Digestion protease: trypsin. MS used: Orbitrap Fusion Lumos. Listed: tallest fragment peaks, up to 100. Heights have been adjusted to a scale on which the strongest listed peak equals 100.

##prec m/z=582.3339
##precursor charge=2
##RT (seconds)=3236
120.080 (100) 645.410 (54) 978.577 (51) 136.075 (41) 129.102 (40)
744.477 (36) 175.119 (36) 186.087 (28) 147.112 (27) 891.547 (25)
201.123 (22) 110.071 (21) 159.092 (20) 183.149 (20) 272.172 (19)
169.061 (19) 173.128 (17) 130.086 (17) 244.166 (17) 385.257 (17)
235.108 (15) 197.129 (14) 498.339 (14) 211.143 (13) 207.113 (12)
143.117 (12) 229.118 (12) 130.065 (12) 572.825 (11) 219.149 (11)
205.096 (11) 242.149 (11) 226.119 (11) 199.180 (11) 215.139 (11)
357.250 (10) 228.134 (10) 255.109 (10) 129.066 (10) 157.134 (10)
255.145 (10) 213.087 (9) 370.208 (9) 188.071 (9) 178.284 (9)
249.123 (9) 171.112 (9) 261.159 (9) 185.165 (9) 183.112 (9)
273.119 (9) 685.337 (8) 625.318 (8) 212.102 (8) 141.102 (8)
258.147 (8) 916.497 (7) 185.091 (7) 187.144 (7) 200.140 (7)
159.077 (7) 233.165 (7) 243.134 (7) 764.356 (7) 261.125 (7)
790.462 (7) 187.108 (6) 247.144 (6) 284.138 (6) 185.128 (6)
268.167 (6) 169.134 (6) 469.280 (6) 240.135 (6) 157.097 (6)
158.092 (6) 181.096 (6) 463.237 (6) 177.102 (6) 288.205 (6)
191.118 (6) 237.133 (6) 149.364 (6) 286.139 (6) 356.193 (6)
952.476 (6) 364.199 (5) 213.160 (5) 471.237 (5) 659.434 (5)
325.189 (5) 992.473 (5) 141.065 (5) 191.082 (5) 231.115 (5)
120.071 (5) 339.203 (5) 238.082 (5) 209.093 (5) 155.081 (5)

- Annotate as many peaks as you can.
  120.08 is imm F; 645.41 is y(5); 978.58 is y(8); 744.48 is y(6); 175.12 is y(1); 186.09 is b(2); 891.55 is y(7); 272.17 is y(2); 169.06 is b(2)-NH3; 385.26 is y(3); 498.34 is y(4); 255.11 is b(3)-H2O; 255.15 is y(2)-NH3; 273.12 is b(3); 158.09 is a(2)

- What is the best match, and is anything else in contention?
  GQSFVFILPR
ID confidence: 0.99

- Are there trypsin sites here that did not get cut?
  None were missed.